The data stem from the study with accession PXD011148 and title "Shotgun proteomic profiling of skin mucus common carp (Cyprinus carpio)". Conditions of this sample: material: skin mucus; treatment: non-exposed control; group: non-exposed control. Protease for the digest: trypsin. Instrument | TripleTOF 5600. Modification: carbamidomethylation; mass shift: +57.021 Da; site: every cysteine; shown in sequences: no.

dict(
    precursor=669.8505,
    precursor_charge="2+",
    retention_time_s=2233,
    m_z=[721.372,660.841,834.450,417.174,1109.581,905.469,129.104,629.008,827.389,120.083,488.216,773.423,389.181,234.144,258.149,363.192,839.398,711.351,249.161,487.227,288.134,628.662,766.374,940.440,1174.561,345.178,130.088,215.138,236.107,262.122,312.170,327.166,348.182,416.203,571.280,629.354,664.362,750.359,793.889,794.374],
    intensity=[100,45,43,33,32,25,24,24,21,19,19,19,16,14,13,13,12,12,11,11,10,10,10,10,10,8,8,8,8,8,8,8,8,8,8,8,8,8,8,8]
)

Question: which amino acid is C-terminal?
K = lysine.

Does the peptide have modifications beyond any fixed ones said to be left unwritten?
Negative.

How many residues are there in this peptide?
13 residues in total.

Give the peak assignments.
234.144 = y2 +SK, 363.192 = y3 +E, 664.362 = y6 +STI, 721.372 = y7 +G, 834.450 = y8 +L, 1109.581 = y11 +GFA, 130.088 = y1-NH3, 345.178 = y3-H2O, 417.174 = b4-NH3, 487.227 = b5-H2O, 488.216 = b5-NH3, 1174.561 = b12-H2O, 660.841 = precursor-H2O 2+, 215.138 = int(TI), 120.083 = immonium F

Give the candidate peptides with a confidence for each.
QTGFALGSTIESK, probability 99%

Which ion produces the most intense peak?
What appears at m/z 721.372 is y7, namely the last 7 residues (GSTIESK), charge 1+.

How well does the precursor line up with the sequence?
Calculation gives m/z 669.8486, hence an error of +2.8 ppm.